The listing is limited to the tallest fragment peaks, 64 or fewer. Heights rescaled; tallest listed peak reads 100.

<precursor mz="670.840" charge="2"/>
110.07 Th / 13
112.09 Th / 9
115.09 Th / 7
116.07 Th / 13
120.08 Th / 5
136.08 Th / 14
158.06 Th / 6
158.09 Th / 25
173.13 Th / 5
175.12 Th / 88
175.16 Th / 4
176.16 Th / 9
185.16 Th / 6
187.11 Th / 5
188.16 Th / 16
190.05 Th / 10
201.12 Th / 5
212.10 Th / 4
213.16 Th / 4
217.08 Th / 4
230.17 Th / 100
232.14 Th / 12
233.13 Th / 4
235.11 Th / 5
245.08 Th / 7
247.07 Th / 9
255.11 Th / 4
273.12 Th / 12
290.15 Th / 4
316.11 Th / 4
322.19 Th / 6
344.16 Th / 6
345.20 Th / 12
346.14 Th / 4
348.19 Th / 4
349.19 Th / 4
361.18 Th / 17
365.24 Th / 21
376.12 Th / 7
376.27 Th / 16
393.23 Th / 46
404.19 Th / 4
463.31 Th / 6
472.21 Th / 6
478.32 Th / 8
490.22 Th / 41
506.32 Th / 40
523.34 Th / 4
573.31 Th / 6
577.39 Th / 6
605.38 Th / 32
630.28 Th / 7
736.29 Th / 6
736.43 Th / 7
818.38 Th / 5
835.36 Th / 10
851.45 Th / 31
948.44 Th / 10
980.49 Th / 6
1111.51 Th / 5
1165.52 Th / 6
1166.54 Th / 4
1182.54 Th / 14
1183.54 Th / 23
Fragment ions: 175.12: y1 +R, 290.15: y2 +D, 361.18: y3 +A, 490.22: y4 +E, 736.29: y6 +MD, 835.36: y7 +V, 948.44: y8 +L, 393.23: b1 +[TMT6plex]-Y, 506.32: b2 +L, 605.38: b3 +V, 736.43: b4 +M, 851.45: b5 +D, 980.49: b6 +E, 158.09: y1-NH3, 273.12: y2-NH3, 344.16: y3-NH3, 472.21: y4-H2O, 365.24: a1, 478.32: a2, 577.39: a3, 185.16: LV-CO internal, 213.16: LV internal, 217.08: DE-CO internal, 245.08: DE internal, 247.07: MD internal, 316.11: DEA internal, 346.14: VMD internal, 376.12: MDE internal, 112.09: immonium R-NH3, 136.08: immonium Y, 230.17: intact tag
Potential peptides:
- [TMT6plex]-YLVMDEADR, probability 0.99
Formula: C55[13C]4H94N13[15N]O19S
Calculated monoisotopic mass: 1339.6645 Da
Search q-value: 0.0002
Source protein: Probable ATP-dependent RNA helicase DDX47 (DDX47, Q9H0S4)
Organism: Homo sapiens
Measured neutral mass: 1339.665 Da

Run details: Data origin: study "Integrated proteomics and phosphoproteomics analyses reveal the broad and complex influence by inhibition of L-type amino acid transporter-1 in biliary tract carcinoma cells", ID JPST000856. The sample under study is from Homo sapiens. The sample: strain: KKU-100; material: biliary tract cancer cells; extract: whole proteome. Cleaved with trypsin. Instrument used: Q Exactive.